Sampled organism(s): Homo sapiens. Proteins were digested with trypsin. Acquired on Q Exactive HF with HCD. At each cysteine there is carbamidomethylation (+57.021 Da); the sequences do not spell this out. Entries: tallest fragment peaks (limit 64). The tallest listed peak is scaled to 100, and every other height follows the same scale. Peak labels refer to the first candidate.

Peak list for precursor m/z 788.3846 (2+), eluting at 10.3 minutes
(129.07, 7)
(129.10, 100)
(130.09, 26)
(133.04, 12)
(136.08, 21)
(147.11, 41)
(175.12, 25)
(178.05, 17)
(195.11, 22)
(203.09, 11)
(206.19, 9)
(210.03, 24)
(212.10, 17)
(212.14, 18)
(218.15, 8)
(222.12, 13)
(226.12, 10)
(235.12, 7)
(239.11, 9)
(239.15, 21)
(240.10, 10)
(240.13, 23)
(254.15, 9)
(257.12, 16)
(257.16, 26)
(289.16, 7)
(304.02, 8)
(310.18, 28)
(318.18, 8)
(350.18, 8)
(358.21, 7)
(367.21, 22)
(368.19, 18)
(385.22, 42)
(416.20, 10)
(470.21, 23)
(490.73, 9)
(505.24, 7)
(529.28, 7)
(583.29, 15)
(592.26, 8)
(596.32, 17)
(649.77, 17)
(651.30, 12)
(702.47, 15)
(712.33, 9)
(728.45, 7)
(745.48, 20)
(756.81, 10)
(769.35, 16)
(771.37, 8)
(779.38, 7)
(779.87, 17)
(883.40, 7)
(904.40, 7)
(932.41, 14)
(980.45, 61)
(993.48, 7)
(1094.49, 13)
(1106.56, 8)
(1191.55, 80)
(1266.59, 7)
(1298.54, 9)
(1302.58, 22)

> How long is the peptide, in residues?
It has 13 residues.

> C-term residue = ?
K = lysine.

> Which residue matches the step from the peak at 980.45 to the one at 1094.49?
The interval measures 114.04 and matches asparagine (N), residue mass 114.04.

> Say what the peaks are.
y1 147.11, y2 310.18, y3 470.21, y4 583.29, y5 712.33, y7 883.40, y8 980.45, y8^2 490.73, y9 1094.49, y10 1191.55, b2 257.16, b3 385.22, b5 596.32, b9 993.48, b10 1106.56, b11 1266.59, y1-18 129.10, y1-17 130.09, y11-17 1302.58, y11-18^2 651.30, b2-18 239.15, b2-17 240.13, b3-18 367.21, b3-17 368.19, precursor-18^2 779.38, precursor-17^2 779.87, PN internal 212.10, QP internal 226.12, QQ internal 257.12, imm. C(cam) 133.04, imm. Y 136.08

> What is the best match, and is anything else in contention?
KQQPNPGNELCYK
Confidence: 99%

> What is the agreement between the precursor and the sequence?
The deviation from the calculated m/z of 788.3828 is +2.2 ppm.

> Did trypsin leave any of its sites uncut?
Yes, 1: after K1.